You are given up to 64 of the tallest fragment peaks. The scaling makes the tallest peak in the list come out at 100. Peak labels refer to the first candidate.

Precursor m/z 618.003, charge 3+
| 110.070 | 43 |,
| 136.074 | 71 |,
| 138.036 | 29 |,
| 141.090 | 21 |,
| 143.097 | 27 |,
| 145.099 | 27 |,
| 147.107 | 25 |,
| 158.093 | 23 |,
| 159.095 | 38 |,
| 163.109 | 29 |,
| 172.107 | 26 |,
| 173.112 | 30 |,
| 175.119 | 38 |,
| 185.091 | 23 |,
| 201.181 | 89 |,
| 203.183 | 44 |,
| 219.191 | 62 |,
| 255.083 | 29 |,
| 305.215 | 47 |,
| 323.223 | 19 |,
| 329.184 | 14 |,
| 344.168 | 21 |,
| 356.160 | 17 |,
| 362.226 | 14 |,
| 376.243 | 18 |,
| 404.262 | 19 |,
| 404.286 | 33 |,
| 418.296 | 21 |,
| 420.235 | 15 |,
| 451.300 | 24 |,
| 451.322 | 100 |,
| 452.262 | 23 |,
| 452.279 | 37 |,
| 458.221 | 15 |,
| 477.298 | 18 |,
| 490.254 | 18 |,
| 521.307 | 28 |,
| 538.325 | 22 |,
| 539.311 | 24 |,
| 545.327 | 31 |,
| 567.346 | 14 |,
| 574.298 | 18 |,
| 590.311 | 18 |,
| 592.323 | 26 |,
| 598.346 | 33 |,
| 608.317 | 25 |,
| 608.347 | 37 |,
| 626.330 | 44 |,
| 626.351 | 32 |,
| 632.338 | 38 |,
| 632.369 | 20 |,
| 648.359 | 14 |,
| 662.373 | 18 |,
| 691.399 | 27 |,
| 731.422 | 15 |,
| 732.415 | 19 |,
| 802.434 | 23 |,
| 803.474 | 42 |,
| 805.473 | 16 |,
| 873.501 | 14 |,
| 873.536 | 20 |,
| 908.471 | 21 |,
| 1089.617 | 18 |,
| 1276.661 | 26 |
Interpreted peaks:
* 305.215 = tag ion
* 175.119 = y1
* 452.279 = b1
* 598.346 = a3
* 626.351 = b3
* 545.327 = y4
* 521.307 = b2-H2O
* 539.311 = b2
* 158.093 = y1-NH3
* 344.168 = y2-NH3
* 908.471 = b6
* 731.422 = y6
* 648.359 = y13-H2O^2
* 873.501 = y8
Assignment: [+304.2054]-FSSPGQAAAVSALWR
Conf.: 99%
PTMs: an iTRAQ 8-plex tag on the N-terminus; Chemical formula: C77[13C]7H130N23[15N]O23; Monoisotopic mass: 1850.9946 Da; Intensity explained: 21%; Backbone bonds with an ion: 8 of 14; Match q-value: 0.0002; Precursor neutral mass: 1850.987 Da; Residues whose order the peaks leave open: P4-Q6, V10-S11, A12-W14

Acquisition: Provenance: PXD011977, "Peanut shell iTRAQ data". The sample derives from Arachis hypogaea. Recorded for this sample: run type: fraction series; material: shell; extract: high-pH reversed-phase peptide fraction; itraq channels: mixed treatment conditions. Proteins were cut into peptides with trypsin. Recorded on TripleTOF 5600.